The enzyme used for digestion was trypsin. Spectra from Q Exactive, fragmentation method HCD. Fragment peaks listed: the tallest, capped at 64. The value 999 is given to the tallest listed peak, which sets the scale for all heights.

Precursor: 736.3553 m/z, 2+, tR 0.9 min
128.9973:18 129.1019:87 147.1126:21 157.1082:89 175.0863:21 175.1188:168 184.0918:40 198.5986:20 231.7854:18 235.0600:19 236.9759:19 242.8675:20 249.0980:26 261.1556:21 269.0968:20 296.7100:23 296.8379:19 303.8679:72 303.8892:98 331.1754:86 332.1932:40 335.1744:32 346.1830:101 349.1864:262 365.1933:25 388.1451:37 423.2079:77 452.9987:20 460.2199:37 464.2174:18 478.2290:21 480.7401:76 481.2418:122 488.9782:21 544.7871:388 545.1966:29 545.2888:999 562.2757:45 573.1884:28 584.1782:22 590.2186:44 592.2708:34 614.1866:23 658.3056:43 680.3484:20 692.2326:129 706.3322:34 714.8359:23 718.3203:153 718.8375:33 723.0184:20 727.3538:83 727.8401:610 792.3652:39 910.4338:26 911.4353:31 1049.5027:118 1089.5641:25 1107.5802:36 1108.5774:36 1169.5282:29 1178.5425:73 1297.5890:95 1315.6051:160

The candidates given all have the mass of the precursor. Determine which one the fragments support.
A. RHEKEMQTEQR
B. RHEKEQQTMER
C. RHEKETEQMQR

Which one? C, RHEKETEQMQR.

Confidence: 99%
Explained peaks:
157.1082	y1-H2O
175.1188	y1
423.2079	b3
562.2757	y4
658.3056	y10^2
680.3484	b5
727.3538	p-H2O^2
727.8401	p-NH3^2
792.3652	y6
910.4338	b7
1049.5027	y8
1169.5282	b9
1178.5425	y9
1297.5890	b10
1315.6051	y10